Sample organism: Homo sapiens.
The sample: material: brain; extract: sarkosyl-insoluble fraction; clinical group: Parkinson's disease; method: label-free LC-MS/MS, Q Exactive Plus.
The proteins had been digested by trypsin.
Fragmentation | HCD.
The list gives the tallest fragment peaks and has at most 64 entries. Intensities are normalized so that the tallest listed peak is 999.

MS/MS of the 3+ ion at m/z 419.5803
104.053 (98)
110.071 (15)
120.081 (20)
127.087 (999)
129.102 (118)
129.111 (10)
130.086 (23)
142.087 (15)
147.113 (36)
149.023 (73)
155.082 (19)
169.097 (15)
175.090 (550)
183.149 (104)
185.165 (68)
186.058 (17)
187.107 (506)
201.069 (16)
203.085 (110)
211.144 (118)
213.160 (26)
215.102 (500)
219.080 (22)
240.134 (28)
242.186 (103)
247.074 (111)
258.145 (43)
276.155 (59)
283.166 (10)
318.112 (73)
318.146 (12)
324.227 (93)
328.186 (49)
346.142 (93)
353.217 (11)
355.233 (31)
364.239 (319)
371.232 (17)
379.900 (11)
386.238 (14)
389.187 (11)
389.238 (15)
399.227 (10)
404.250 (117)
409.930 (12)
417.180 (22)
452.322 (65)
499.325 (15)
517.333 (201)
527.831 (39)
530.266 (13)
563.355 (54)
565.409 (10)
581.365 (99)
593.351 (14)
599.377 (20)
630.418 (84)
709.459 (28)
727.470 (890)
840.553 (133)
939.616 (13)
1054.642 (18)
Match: AMDVLPILKEK
Confidence: secure, 99%
Modifications: none
Matched intensity: 79%
Backbone bonds with an ion: 10 of 10
From protein: Triple functional domain protein (TRIO, O75962)
Species: Homo sapiens
Stretches of unproven order: none
Ion assignments:
104.053 (98) "immonium M"
110.071 (15) "?"
120.081 (20) "?"
127.087 (999) "?"
129.102 (118) "y1-18"
129.111 (10) "?"
130.086 (23) "y1-17"
142.087 (15) "?"
147.113 (36) "y1"
149.023 (73) "?"
155.082 (19) "?"
169.097 (15) "?"
175.090 (550) "a2"
183.149 (104) "int(LP-28)"
185.165 (68) "int(VL-28)"
186.058 (17) "?"
187.107 (506) "int(DV-28)"
201.069 (16) "?"
203.085 (110) "b2"
211.144 (118) "int(LP)"
213.160 (26) "int(VL)"
215.102 (500) "int(DV)"
219.080 (22) "int(MD-28)"
240.134 (28) "?"
242.186 (103) "int(LK)"
247.074 (111) "int(MD)"
258.145 (43) "y2-18"
276.155 (59) "y2"
283.166 (10) "?"
318.112 (73) "b3"
318.146 (12) "?"
324.227 (93) "int(LPI)"
328.186 (49) "int(DVL)"
346.142 (93) "int(MDV)"
353.217 (11) "int(LKE-18)"
355.233 (31) "y6-18^2"
364.239 (319) "y6^2"
371.232 (17) "int(LKE)"
379.900 (11) "?"
386.238 (14) "y3-18"
389.187 (11) "a4"
389.238 (15) "?"
399.227 (10) "?"
404.250 (117) "y3"
409.930 (12) "?"
417.180 (22) "b4"
452.322 (65) "int(PILK)"
499.325 (15) "y4-18"
517.333 (201) "y4"
527.831 (39) "y9^2"
530.266 (13) "b5"
563.355 (54) "?"
565.409 (10) "?"
581.365 (99) "int(PILKE)"
593.351 (14) "y10^2"
599.377 (20) "?"
630.418 (84) "y5"
709.459 (28) "y6-18"
727.470 (890) "y6"
840.553 (133) "y7"
939.616 (13) "y8"
1054.642 (18) "y9"